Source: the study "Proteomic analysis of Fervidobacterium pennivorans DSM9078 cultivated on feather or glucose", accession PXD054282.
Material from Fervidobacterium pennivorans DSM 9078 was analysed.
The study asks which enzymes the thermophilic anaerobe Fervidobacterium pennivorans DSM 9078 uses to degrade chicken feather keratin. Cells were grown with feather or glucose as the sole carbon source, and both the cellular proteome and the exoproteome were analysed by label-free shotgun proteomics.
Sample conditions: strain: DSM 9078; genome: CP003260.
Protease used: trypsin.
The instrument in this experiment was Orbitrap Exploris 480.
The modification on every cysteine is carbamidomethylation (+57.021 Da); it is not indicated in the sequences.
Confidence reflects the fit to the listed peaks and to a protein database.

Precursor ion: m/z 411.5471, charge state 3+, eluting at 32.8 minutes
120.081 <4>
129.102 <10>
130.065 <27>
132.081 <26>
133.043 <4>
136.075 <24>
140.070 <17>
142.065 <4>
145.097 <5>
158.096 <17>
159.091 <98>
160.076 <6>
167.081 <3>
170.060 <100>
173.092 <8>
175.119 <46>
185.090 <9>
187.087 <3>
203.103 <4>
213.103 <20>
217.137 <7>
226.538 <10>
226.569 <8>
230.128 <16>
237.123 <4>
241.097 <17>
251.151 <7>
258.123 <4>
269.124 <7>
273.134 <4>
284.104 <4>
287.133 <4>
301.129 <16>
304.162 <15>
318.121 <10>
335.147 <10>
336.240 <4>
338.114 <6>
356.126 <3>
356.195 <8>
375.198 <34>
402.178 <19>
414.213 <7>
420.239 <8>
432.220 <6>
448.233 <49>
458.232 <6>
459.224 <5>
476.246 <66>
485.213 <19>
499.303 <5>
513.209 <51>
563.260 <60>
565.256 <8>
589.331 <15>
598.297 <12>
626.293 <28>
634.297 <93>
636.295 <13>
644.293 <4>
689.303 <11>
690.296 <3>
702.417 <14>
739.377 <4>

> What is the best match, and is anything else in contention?
- ETYHLITAER | 0.99

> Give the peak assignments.
136.075 [imm. Y] | 175.119 [y1] | 203.103 [a2] | 287.133 [y2-17] | 304.162 [y2] | 375.198 [y3] | 402.178 [int TYH] | 414.213 [int YHL] | 420.239 [y7^2] | 458.232 [y4-18] | 459.224 [y4-17] | 476.246 [y4] | 513.209 [b4-18] | 589.331 [y5] | 626.293 [b5-18] | 702.417 [y6] | 739.377 [b6-18]